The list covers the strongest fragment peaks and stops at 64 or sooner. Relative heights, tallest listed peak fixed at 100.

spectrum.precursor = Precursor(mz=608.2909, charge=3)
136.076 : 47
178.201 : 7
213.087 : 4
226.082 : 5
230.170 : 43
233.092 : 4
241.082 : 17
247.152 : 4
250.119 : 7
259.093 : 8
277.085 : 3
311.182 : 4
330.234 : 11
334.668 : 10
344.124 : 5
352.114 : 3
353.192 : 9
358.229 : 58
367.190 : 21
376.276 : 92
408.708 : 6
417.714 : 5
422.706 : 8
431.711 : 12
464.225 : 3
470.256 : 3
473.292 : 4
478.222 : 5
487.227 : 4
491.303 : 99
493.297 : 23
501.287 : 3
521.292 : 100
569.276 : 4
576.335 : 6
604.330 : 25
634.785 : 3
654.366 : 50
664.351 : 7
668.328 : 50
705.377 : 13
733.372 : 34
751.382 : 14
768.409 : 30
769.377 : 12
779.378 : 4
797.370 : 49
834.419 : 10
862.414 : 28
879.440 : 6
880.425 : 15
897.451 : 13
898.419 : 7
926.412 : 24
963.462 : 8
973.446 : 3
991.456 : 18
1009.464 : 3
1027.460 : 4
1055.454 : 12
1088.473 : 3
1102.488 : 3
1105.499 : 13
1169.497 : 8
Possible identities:
1. [TMT6plex]-QYM[Oxidation]EEENYDK[TMT6plex] | very high
PTMs: a TMT 6/10/11-plex tag on the N-terminus, oxidation on M3 and a TMT 6/10/11-plex tag on K10
Chemical formula: C73[13C]8H121N15[15N]2O28S
Theoretical neutral mass: 1821.8497 Da
Precursor error: +0.7 ppm
Matched intensity: 82%
Bonds covered: 9 of 9
Residues the ladder does not order: none
Explained peaks: [(521.29, "b2+"), (491.30, "y2+"), (376.28, "y1+"), (358.23, "b1+"), (668.33, "b3+"), (654.37, "y3+"), (797.37, "b4+"), (136.08, "imm(Y)"), (230.17, "cleaved tag"), (733.37, "b4-CH4SO+"), (768.41, "y4+"), (862.41, "b5-CH4SO+"), (604.33, "b3-CH4SO+"), (926.41, "b5+"), (493.30, "a2+"), (991.46, "b6-CH4SO+"), (241.08, "internal-EE-H2O"), (880.43, "y5-NH3+"), (751.38, "y4-NH3+"), (897.45, "y5+"), (1105.50, "b7-CH4SO+"), (769.38, "a4+"), (1055.45, "b6+"), (330.23, "a1+"), (1169.50, "b7+"), (259.09, "internal-EE"), (898.42, "a5+"), (879.44, "y5-H2O+"), (1027.46, "a6+"), (473.29, "y2-H2O+"), (277.09, "internal-M[Oxidation]E"), (1009.46, "y6-NH3+")]

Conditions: This one is from Mus musculus. Conditions of this sample: run type: fraction series; material: liver; genotype: Hlcs floxed; time: 24 h fasted; tmt mix: eGFP-injected control and iCre-injected Hlcs liver knockout; fraction: 8. Proteins were proteolysed with trypsin. Data were collected with HCD fragmentation on Orbitrap Fusion Lumos.